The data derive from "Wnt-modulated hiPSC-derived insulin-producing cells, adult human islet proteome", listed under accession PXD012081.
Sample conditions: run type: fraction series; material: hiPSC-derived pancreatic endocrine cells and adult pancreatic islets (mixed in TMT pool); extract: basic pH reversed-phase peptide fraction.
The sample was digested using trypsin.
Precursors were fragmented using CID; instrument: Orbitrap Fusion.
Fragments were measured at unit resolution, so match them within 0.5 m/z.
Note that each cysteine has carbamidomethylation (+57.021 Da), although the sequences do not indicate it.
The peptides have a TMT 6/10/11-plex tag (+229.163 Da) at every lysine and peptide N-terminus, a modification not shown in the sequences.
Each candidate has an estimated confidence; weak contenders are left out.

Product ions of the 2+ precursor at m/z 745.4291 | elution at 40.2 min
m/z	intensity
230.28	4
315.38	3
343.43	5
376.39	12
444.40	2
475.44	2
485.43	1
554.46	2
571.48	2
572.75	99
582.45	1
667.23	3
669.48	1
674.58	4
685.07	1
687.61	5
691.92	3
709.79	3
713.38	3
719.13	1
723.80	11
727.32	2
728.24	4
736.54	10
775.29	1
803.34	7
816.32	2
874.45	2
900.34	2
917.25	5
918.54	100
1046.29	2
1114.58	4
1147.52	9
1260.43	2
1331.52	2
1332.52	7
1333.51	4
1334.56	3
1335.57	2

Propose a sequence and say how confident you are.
{"ITETEDPVK": 0.99}

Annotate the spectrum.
{"a1": 315.38, "b1": 343.43, "y1": 376.39, "b2": 444.40, "y2": 475.44, "y3-H2O": 554.46, "y3": 572.75, "b4": 674.58, "y4": 687.61, "prec-H2O^2+": 736.54, "b5": 803.34, "b6": 918.54, "b8": 1114.58, "y8": 1147.52}

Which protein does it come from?
CTP synthase 2 (CTPS2, Q9NRF8), residues 345 to 353.

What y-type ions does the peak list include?
y1, y2, y3, y4 and y8.

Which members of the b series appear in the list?
b1, b2, b4, b5, b6 and b8.